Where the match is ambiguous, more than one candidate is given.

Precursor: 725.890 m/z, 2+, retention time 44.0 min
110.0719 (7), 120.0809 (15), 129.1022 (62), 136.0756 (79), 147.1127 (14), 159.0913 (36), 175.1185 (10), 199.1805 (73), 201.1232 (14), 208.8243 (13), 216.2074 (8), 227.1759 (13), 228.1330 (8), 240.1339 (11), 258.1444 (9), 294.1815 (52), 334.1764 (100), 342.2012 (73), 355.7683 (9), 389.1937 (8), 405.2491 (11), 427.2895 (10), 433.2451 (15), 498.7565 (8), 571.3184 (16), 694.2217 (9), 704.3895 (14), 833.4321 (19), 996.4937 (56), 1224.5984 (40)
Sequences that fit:
- LLDLYESVDKQK (0.99)
Modified residues: none
Theoretical neutral mass: 1449.7715 Da
Explained intensity: 57%
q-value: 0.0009
From protein: Superkiller complex protein 3 (SKIC3, Q6PGP7)
Location: 103-114
Order taken from the database: S7-Q11
Fragment matches:
  129.1022 y1-H2O+
  136.0756 imm(Y)
  147.1127 y1+
  199.1805 a2+
  227.1759 b2+
  258.1444 y2-NH3+
  342.2012 b3+
  498.7565 y8++
  704.3895 y6+
  833.4321 y7+
  996.4937 y8+
  1224.5984 y10+

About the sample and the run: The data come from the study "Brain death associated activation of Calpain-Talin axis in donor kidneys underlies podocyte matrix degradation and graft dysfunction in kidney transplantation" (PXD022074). Material from Homo sapiens was analysed. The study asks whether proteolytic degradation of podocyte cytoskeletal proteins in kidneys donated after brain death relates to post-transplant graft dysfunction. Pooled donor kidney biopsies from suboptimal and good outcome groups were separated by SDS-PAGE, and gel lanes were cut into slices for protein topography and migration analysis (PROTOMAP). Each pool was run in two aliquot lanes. Sample conditions: run type: fraction series; material: kidney cortex biopsy, pooled; fraction: gel slice 06. Peptides were produced with trypsin as the protease. Mass spectrometer: Q Exactive HF.